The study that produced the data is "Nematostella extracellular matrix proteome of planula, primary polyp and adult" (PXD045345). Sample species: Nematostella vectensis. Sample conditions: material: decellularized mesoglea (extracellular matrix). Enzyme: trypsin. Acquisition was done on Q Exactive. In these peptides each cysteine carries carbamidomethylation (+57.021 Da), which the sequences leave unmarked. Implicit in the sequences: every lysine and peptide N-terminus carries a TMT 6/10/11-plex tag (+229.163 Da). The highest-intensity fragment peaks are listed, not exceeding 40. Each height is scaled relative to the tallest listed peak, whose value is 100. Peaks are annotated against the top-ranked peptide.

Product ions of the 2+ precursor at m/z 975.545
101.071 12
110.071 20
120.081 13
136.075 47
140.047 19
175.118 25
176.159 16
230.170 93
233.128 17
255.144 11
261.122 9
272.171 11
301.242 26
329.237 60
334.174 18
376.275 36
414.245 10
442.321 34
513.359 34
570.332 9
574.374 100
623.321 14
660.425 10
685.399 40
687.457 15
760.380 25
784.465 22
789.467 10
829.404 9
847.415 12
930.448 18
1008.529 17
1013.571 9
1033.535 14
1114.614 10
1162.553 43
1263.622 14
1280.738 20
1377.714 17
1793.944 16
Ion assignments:
376.275 y1 +K
574.374 y3 +PT
687.457 y4 +I
329.237 b1 +V
442.321 b2 +I
513.359 b3 +A
660.425 b4 +F
789.467 b5 +E
1033.535 b7 +ED
1263.622 b9 +TE
301.242 a1
120.081 F immonium
230.170 whole tag
Call: VIAFEEDTEIPTK
Reliability: very strong, 99%
Next best: none close
PTMs: only the fixed ones | Elemental formula: C83[13C]8H146N16[15N]2O28 | Matched intensity: 48% | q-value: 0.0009 | Source protein: FAM124 domain-containing protein (NEMVEDRAFT_v1g244535, A7SDN5) | Organism: Nematostella vectensis | Measured neutral mass: 1949.075 Da | Order taken from the database: E6-D7, T8-E9, P11-T12